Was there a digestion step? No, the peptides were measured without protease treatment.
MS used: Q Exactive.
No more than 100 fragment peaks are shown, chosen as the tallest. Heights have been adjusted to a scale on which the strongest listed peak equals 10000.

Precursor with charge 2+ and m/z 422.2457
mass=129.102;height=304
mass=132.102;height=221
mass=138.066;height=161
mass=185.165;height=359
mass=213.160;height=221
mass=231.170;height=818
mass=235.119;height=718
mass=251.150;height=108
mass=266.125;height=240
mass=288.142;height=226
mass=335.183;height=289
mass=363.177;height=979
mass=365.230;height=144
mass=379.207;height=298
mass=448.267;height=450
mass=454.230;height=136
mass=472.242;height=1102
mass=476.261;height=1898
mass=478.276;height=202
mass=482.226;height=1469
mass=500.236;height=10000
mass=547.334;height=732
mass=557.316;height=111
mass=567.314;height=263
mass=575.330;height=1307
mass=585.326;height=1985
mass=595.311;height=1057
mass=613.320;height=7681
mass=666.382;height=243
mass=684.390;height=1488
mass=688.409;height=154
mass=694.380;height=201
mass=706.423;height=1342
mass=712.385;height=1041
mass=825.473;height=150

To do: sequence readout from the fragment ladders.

Precursor: m/z 422.2457; charge: 2+; neutral mass: 842.477 Da.

y series read C-terminus first; origin at water plus a proton (19.018):
y1 132.102: +113.084 = L/I
y2 231.170: +99.068 = V
y 706.423: +475.253 = a gap, not read here
Mass difference, last y ion to MH+: 137.06 = H

Reading the b ions from the N-terminus, with a proton (1.007) as the start:
b2 235.119: +234.112 = a gap that could be A + Y, or F + S, or H + P
b 363.177: +128.058 = a gap that could be Q, or A + G
b 500.236: +137.059 = H
b 613.320: +113.084 = L/I
b 712.385: +99.065 = V
Spacing between the final b ion and MH+ minus water: 113.09 = L/I

Across the two ladders, b 235.119 to the complement of y 706.423: 97.05 = P

What the steps support is HP[gap 128.058]HLVL; they leave the rest open. Leu and Ile weigh the same, so both are written L.

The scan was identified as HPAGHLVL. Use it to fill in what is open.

128.058 Da is AG, whose residues add up to 128.059.
Its calculated mass is 842.476 Da, and the precursor gives 842.477.

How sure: very high, 99%
Annotation:
132.102: y_1
231.170: y_2
706.423: y_7
235.119: b_2
363.177: b_4
500.236: b_5
613.320: b_6
712.385: b_7
213.160: y_2-H2O
288.142: b_3-H2O
482.226: b_5-H2O
595.311: b_6-H2O
694.380: b_7-H2O
335.183: a_4
472.242: a_5
585.326: a_6
684.390: a_7
251.150: int. HL
266.125: int. AGH
379.207: int. AGHL
476.261: int. PAGHL
575.330: int. PAGHLV